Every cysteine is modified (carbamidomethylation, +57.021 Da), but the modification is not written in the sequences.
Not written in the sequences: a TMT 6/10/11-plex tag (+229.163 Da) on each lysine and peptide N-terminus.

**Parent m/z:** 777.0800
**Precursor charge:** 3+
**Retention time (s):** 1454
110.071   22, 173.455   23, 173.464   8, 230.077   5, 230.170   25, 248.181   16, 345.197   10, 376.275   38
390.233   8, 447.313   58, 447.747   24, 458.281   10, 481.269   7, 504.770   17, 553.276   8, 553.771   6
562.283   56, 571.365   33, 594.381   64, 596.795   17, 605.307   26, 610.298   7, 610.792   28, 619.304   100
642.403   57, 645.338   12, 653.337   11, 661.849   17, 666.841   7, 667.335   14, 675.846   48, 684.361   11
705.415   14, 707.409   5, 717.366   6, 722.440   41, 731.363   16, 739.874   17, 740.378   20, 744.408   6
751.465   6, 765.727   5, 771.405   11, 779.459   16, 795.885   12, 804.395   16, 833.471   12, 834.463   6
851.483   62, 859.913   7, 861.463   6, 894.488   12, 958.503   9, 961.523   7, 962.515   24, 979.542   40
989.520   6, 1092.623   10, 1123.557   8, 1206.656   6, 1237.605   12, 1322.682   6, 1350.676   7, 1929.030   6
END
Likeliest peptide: DILAHDNDNLQEQFAK - confident
Modified residues: only the fixed ones; Chemical formula: C96[13C]8H163N25[15N]2O33; Precursor mass error: +2.8 ppm; Intensity explained: 84%; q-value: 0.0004; Precursor neutral mass: 2328.218 Da
Ions assigned:
m/z 376.275: y1
m/z 447.313: y2
m/z 594.381: y3
m/z 722.440: y4
m/z 851.483: y5
m/z 979.542: y6
m/z 1092.623: y7
m/z 1206.656: y8
m/z 345.197: b1
m/z 458.281: b2
m/z 571.365: b3
m/z 642.403: b4
m/z 779.459: b5
m/z 390.233: b5^2+
m/z 894.488: b6
m/z 447.747: b6^2+
m/z 504.770: b7^2+
m/z 1123.557: b8
m/z 562.283: b8^2+
m/z 1237.605: b9
m/z 619.304: b9^2+
m/z 1350.676: b10
m/z 675.846: b10^2+
m/z 739.874: b11^2+
m/z 804.395: b12^2+
m/z 705.415: y4-NH3
m/z 833.471: y5-H2O
m/z 834.463: y5-NH3
m/z 961.523: y6-H2O
m/z 962.515: y6-NH3
m/z 481.269: y6-H2O^2+
m/z 553.276: b8-H2O^2+
m/z 553.771: b8-NH3^2+
m/z 610.298: b9-H2O^2+
m/z 610.792: b9-NH3^2+
m/z 666.841: b10-H2O^2+
m/z 667.335: b10-NH3^2+
m/z 731.363: b11-NH3^2+
m/z 795.885: b12-NH3^2+
m/z 859.913: b13-NH3^2+
m/z 751.465: a5
m/z 1322.682: a10
m/z 771.405: precursor-NH3^3+
m/z 230.077: internal DN
m/z 110.071: immonium H
m/z 230.170: tag ion
m/z 740.378: b11^2+ isotope

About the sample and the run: The sample was prepared from Homo sapiens. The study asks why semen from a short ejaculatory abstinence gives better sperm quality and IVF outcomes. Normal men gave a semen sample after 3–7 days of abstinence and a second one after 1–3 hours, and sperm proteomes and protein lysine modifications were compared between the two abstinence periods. Sample details: material: sperm from semen; clinical group: normal. Peptides were produced with trypsin as the protease. Instrument: Orbitrap Fusion (fragmentation by HCD).